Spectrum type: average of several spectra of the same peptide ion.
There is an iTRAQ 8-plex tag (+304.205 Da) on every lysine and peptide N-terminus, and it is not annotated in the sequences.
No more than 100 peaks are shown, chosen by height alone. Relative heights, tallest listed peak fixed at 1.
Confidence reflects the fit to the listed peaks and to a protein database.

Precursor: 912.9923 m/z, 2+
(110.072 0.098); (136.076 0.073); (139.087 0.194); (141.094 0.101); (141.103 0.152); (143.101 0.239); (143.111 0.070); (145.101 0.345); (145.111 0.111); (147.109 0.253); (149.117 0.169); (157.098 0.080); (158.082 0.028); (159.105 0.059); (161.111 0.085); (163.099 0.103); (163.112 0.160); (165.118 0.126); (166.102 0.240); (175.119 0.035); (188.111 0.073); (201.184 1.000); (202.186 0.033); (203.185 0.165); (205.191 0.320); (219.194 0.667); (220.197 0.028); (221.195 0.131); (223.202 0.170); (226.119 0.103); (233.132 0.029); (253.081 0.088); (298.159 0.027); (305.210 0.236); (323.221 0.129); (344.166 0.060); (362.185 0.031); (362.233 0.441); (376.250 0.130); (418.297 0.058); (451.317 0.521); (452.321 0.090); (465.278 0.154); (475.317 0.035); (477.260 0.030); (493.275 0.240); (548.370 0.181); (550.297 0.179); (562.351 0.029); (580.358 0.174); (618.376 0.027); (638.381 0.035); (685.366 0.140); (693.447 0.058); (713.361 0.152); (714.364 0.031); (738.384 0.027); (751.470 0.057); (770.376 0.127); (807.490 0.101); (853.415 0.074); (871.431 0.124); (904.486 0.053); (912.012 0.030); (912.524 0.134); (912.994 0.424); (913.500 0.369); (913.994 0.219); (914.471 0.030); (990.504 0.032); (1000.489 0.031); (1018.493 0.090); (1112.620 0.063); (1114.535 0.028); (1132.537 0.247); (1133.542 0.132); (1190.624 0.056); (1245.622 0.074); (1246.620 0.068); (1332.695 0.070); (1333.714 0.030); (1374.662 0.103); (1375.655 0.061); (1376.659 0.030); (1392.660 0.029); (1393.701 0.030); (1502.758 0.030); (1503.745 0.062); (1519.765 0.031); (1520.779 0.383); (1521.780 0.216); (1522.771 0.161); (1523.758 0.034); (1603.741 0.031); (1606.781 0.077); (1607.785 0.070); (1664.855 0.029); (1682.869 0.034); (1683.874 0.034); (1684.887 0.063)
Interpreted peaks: 451.317 = y1 +K; 580.358 = y2 +E; 693.447 = y3 +I; 807.490 = y4 +N; 1112.620 = y7 +GTF; 1332.695 = y9 +GY; 362.233 = b1 +G; 493.275 = b2 +M; 550.297 = b3 +G; 713.361 = b4 +Y; 770.376 = b5 +G; 871.431 = b6 +T; 1018.493 = b7 +F; 1132.537 = b8 +N; 1245.622 = b9 +I; 1374.662 = b10 +E; 562.351 = y2-H2O; 853.415 = b6-H2O; 1000.489 = b7-H2O; 1114.535 = b8-H2O; 465.278 = a2; 685.366 = a4; 990.504 = a7; 904.486 = prec-NH3 2+; 912.994 = prec 2+; 136.076 = Y immonium; 305.210 = intact tag; 452.321 = y1 13C; 714.364 = b4 13C; 913.500 = prec 2+ 13C; 913.994 = prec 2+ 13C2; 1133.542 = b8 13C; 1246.620 = b9 13C; 1333.714 = y9 13C; 1375.655 = b10 13C; 1376.659 = b10 13C2
First choice: GMGYGTFNIEK
Conf.: 99%
Lower-ranked matches: nothing close
Elemental formula: C68[13C]14H129N19[15N]2O23S
Theoretical neutral mass: 1823.9701 Da

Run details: Organism: Escherichia coli. Method used for fragmentation: HCD.